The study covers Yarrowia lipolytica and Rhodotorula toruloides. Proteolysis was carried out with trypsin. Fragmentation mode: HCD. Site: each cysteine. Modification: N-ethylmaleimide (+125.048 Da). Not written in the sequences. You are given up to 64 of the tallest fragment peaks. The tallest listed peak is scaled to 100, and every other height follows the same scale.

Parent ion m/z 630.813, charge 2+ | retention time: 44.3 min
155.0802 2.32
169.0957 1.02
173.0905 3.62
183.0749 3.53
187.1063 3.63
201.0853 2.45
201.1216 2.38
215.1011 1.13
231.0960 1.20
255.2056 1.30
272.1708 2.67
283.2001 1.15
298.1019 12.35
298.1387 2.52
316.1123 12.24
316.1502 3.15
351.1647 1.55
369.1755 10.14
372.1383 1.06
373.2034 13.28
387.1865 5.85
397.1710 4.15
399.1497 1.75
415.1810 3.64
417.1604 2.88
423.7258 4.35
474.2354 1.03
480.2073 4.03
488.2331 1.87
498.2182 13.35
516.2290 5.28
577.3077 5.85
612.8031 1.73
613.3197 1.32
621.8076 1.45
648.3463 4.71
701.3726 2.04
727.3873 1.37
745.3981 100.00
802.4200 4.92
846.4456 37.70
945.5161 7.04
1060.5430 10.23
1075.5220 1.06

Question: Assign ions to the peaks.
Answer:
272.1708: y2 +PR
577.3077: y5 +GFT
648.3463: y6 +A
745.3981: y7 +P
373.2034: y7²⁺
846.4456: y8 +T
423.7258: y8²⁺
945.5161: y9 +V
1060.5430: y10 +D
201.0853: b2 +EA
316.1123: b3 +D
415.1810: b4 +V
516.2290: b5 +T
727.3873: y7-H2O
183.0749: b2-H2O
298.1019: b3-H2O
397.1710: b4-H2O
498.2182: b5-H2O
173.0905: a2
387.1865: a4
488.2331: a5
621.8076: prec-H2O²⁺
169.0957: int(PA)
187.1063: int(DV-CO)
201.1216: int(VT)
215.1011: int(DV)
298.1387: int(DVT-H2O)
316.1502: int(DVT)
474.2354: int(PAGFT)

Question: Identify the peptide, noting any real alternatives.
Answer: EADVTPAGFTPR, high

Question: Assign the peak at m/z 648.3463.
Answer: m/z 648.3463 is due to y6, that is, the last 6 residues (AGFTPR), charge 1+.